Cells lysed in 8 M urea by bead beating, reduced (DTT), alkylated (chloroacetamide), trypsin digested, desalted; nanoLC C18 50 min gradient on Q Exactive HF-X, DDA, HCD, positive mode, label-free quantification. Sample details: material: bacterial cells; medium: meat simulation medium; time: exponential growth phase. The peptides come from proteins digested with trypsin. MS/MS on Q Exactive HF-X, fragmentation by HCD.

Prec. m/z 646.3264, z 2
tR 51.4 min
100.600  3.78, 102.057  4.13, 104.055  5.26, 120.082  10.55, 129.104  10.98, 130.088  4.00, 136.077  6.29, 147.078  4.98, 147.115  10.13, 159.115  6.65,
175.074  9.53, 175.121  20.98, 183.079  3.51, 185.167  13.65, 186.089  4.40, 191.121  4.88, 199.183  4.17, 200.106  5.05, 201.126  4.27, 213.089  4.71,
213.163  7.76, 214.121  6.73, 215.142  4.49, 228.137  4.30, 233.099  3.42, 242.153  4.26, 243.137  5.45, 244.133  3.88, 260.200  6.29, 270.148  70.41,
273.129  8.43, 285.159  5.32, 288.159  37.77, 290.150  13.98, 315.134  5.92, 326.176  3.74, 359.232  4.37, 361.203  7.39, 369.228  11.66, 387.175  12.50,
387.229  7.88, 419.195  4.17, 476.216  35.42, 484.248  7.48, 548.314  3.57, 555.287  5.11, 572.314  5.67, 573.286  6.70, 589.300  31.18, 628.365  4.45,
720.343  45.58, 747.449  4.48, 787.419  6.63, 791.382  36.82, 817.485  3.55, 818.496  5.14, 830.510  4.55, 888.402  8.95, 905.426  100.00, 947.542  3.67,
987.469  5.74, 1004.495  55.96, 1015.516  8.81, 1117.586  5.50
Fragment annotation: y8 = 905.426, b3-H2O = 270.148, y9 = 1004.495, y6 = 720.343, b3 = 288.159, y7 = 791.382, y4 = 476.216, y5 = 589.300, y1 = 175.121, y2 = 290.150, internal IV-CO = 185.167, b2 = 175.074, y8-NH3 = 888.402, b4 = 387.229, internal IV = 213.163, b5-NH3 = 484.248, internal VN = 214.121, y9-NH3 = 987.469, b6 = 572.314, y10 = 1117.586, internal VNA = 285.159, imm(M) = 104.055, b6-NH3 = 555.287, a2 = 147.078, internal NA = 186.089, a4 = 359.232, internal SI = 201.126, y3 = 419.195, imm(E) = 102.057
Putative peptide: SSIVNAMLGEDR (confident, 99%)
Mods: none
Elemental formula: C52H90N16O20S
Monoisotopic mass: 1290.6238 Da
Error: +11.2 ppm
Matched intensity: 73%
Backbone bonds with an ion: 10 of 11
Observed mass: 1290.638 Da
Order not fixed by the main ion series: none